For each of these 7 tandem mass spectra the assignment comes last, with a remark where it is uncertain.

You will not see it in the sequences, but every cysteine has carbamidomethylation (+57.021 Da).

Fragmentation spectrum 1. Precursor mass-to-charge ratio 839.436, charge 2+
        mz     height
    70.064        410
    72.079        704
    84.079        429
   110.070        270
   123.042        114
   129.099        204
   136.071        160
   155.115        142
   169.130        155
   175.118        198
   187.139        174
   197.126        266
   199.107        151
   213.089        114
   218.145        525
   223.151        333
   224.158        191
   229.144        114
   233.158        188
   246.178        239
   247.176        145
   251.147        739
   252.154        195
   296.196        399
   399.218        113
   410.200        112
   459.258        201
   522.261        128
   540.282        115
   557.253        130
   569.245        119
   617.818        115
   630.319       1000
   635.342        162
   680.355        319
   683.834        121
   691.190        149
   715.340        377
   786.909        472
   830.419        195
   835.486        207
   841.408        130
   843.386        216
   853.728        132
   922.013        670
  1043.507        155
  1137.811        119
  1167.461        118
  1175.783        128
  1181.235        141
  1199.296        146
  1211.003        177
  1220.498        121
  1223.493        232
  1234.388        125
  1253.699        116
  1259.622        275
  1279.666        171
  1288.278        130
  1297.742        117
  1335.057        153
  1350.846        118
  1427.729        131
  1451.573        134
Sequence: HLGDVISIQPCPDVK
Posterior probability: 55%
Close rivals: none of these (45%)
Interpreted peaks: 70.064 -> immonium P | 72.079 -> immonium V | 84.079 -> immonium K-NH3 | 110.070 -> immonium H | 223.151 -> a2 | 246.178 -> y2 | 251.147 -> b2 | 522.261 -> b5 | 635.342 -> b6 | 715.340 -> y6 | 830.419 -> p-H2O 2+ | 843.386 -> y7 | 1043.507 -> y9

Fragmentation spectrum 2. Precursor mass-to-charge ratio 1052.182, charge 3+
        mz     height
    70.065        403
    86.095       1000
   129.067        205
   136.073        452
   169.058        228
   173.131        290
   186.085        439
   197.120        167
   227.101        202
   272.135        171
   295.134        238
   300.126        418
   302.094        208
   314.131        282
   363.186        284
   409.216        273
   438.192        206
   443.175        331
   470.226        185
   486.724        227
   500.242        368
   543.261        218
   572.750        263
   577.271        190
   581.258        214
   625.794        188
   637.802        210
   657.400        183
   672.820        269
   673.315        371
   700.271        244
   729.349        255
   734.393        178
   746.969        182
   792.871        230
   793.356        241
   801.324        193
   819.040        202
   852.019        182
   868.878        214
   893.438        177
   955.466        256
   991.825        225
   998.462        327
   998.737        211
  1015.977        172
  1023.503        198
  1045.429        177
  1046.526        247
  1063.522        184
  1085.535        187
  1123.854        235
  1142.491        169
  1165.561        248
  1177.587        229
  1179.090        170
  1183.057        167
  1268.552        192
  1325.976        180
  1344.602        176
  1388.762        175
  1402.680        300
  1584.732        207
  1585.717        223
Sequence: SPEEGAETPVYLALLPSDAEGPHGQFVSEK
Posterior probability: 55%
Close rivals: none of these (45%)
Interpreted peaks: 70.065 -> immonium P | 86.095 -> immonium L/I | 136.073 -> immonium Y | 314.131 -> b3 | 363.186 -> y3 | 443.175 -> b4 | 700.271 -> b7 | 792.871 -> y15 2+ | 801.324 -> b8 | 1085.535 -> y10 | 1142.491 -> b11-H2O | 1177.587 -> y22 2+ | 1584.732 -> y15

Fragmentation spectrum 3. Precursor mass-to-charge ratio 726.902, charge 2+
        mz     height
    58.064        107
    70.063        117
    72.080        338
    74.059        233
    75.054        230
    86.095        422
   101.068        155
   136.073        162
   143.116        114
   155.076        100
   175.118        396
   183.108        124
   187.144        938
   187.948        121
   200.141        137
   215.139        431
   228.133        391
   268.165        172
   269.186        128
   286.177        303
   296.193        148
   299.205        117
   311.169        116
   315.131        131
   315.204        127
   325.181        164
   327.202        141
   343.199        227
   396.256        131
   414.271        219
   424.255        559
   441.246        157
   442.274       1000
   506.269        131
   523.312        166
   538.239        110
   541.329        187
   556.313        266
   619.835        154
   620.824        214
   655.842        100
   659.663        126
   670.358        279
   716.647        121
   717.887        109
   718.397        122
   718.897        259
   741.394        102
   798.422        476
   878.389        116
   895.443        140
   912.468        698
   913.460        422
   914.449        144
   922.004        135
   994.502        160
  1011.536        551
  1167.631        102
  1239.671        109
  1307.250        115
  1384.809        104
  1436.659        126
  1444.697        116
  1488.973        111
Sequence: TLAGVVNGANNPGIR
Posterior probability: 99%
Modified residues: none
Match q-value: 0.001
Stretches of unproven order: T1-L2, P12-I14
Interpreted peaks: 70.063 -> immonium P | 72.080 -> immonium V | 74.059 -> a1 | 86.095 -> immonium L/I | 175.118 -> y1 | 187.144 -> a2 | 215.139 -> b2 | 228.133 -> int. AGV | 268.165 -> b3-H2O | 286.177 -> b3 | 315.204 -> a4 | 325.181 -> b4-H2O | 327.202 -> int. AGVV | 343.199 -> b4 | 414.271 -> a5 | 424.255 -> b5-H2O | 442.274 -> b5 | 506.269 -> y10 2+ | 541.329 -> b6 | 556.313 -> y5 | 619.835 -> y13 2+ | 670.358 -> y6 | 717.887 -> p-H2O 2+ | 718.397 -> p-NH3 2+ | 741.394 -> y7 | 798.422 -> y8 | 895.443 -> y9-NH3 | 912.468 -> y9 | 994.502 -> b11-NH3 | 1011.536 -> b11 | 1167.631 -> y12

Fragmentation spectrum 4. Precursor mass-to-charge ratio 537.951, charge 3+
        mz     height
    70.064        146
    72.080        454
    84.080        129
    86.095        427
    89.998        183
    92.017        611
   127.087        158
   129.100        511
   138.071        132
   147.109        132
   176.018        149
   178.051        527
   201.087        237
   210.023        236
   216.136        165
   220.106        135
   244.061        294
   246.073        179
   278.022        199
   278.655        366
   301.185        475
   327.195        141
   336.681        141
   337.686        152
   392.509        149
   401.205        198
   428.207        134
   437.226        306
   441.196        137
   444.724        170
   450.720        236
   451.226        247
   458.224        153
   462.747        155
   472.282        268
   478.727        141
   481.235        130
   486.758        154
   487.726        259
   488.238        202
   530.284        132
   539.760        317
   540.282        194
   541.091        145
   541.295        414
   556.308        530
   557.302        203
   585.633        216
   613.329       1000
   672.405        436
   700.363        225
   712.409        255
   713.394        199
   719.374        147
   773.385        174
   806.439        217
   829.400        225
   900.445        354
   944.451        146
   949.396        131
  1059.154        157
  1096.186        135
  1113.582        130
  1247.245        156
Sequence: SKNELGAEAVGPASPGK
Posterior probability: 90%
Modified residues: none
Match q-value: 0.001
Stretches of unproven order: S1-K2, N3-A7, P12-S14, P15-K17
Interpreted peaks: 70.064 -> immonium P | 72.080 -> immonium V | 84.080 -> immonium K-NH3 | 86.095 -> immonium L/I | 216.136 -> b2 | 278.655 -> y6 2+ | 301.185 -> y3 | 450.720 -> b9 2+ | 451.226 -> b9 2+ M+1 | 556.308 -> y6 | 613.329 -> y7 | 700.363 -> b7 | 712.409 -> y8 | 829.400 -> b8 | 900.445 -> b9

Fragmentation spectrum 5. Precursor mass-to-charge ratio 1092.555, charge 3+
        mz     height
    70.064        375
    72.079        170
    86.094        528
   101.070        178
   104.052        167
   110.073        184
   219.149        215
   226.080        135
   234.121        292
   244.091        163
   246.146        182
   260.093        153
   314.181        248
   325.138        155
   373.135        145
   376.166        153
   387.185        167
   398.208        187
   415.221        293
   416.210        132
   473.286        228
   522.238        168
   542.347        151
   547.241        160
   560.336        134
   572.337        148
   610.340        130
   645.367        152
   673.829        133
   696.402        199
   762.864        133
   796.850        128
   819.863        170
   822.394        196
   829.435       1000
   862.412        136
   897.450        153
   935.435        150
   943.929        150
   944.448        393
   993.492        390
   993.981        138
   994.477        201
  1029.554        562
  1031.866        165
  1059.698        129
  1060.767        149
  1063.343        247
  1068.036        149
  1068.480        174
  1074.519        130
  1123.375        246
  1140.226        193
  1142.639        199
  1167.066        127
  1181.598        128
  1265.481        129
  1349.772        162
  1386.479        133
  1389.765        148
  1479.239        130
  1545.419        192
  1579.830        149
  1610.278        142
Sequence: IHPVSTMVQGMYGIENEVFLSLPCVLNAR as its M+1 isotope
Posterior probability: 75%
Close rivals: IHPVSTMVQGMYGIEN[+0.9840]EVFLSLPCVLNAR (15%)
Either deamidation, or the instrument picked a heavier isotope.
Interpreted peaks, assuming the first: 70.064 -> immonium P | 72.079 -> immonium V | 86.094 -> immonium L/I | 101.070 -> immonium Q | 104.052 -> immonium M | 110.073 -> immonium H | 373.135 -> int. ENE | 415.221 -> y7 2+ | 473.286 -> y4 | 645.367 -> y11 2+ | 822.394 -> b15 2+ | 829.435 -> y7 | 935.435 -> b17-NH3 2+ | 943.929 -> b17 2+ | 993.492 -> b18 2+ | 1029.554 -> y9 | 1142.639 -> y10 | 1167.066 -> b21 2+ | 1181.598 -> b11

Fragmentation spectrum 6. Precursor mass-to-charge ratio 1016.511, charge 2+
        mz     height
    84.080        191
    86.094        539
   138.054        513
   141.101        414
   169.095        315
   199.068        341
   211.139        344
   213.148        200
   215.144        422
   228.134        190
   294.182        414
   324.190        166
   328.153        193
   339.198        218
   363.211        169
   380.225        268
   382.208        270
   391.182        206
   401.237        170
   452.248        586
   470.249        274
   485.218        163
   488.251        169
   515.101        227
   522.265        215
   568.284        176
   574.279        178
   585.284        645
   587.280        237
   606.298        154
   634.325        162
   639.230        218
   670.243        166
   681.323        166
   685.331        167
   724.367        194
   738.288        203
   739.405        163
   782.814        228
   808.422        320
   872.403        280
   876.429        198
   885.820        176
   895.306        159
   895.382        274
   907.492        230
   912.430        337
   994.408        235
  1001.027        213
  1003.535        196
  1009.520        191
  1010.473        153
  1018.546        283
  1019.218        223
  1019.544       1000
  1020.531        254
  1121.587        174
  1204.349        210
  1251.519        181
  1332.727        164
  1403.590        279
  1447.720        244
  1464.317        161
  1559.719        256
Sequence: APITSDPTEAAAVGAVEASFK
Posterior probability: 45%
Close rivals: none of these (55%)
Interpreted peaks: 84.080 -> immonium K-NH3 | 86.094 -> immonium L/I | 141.101 -> a2 | 169.095 -> b2 | 228.134 -> int. AVG | 294.182 -> y2 | 452.248 -> y4 | 470.249 -> b5 | 585.284 -> b6 | 724.367 -> y15 2+ | 808.422 -> y8 | 907.492 -> y9 | 912.430 -> b9 | 1447.720 -> y15

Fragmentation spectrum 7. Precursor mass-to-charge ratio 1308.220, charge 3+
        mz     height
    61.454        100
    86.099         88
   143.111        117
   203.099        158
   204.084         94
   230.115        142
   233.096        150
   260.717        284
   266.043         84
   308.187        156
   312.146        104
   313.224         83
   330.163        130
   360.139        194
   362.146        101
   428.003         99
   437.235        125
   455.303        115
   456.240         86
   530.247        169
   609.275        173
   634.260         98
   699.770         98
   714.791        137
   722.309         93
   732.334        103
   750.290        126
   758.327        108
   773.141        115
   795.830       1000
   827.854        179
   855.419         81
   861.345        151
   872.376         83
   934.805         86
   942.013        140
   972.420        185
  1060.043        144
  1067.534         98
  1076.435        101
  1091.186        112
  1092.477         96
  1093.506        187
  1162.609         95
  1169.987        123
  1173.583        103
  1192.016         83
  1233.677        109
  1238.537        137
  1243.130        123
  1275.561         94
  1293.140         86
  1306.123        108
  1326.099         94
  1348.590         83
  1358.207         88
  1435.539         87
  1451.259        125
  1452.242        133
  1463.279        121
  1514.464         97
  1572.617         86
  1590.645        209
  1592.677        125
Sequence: LGLGIDEDDPTADDSSAAVTEEMPPLEGDDDTSRMEE
Posterior probability: 60%
Close rivals: none of these (40%)
Interpreted peaks: 634.260 -> y5-NH3 | 795.830 -> y14 2+ | 861.345 -> y15 2+ | 1572.617 -> y14-H2O | 1590.645 -> y14

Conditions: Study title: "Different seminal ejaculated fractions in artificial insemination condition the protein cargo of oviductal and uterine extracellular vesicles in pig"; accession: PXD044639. Taxonomy: Sus scrofa domesticus. Peptides were produced with trypsin as the protease. The data were collected using CID fragmentation.